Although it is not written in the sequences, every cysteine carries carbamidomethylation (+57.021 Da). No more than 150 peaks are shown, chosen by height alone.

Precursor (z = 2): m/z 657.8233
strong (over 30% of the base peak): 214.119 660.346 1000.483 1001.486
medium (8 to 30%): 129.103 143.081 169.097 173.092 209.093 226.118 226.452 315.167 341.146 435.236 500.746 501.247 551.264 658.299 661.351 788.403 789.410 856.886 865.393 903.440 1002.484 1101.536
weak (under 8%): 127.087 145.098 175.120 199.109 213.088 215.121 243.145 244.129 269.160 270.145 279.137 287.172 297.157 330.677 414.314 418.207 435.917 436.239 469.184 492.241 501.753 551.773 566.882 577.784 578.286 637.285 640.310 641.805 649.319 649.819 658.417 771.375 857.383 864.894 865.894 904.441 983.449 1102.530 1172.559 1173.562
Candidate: AAATPDQPQPYR, probability 0.99
Theoretical neutral mass: 1313.6364 Da
Precursor error: -3.3 ppm
Matched intensity: 81%
Cleavages seen: 8 of 11
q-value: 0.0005
Precursor neutral mass: 1313.632 Da
Stretches of unproven order: P8-Q9, P10-Y11
Assignments:
1000.483 → y8
1001.486 → y8 M+1
660.346 → y5
214.119 → b3
500.746 → y8++
143.081 → b2
788.403 → y6
315.167 → b4
1002.484 → y8 M+2
661.351 → y5 M+1
435.236 → y3
173.092 → int(AT)
501.247 → y8++ M+1
341.146 → int(PDQ)
789.410 → y6 M+1
226.118 → int(QP)
903.440 → y7
551.264 → y9++
1101.536 → y9
175.120 → y1
297.157 → b4-H2O
577.784 → y10-H2O++
270.145 → int(ATP)
145.098 → int(AT-CO)
771.375 → y6-NH3
287.172 → a4
1172.559 → y10
649.319 → p-NH3++
244.129 → int(AAT)
578.286 → y10-H2O++ M+1
213.088 → int(PD)
904.441 → y7 M+1
199.109 → int(TP)
501.753 → y8++ M+2
215.121 → b3 M+1
492.241 → y8-NH3++
418.207 → y3-NH3
983.449 → y8-NH3
1173.562 → y10 M+1
637.285 → b7-H2O
436.239 → y3 M+1
649.819 → p-NH3++ M+1

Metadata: Recorded for this sample: organism: Mycobacterium smegmatis; material: cell lysate immunoprecipitate; treatment: anti-FLAG pull-down; time: 12 h growth. The peptides result from digestion with trypsin. Which instrument and fragmentation? orbitrap and HCD.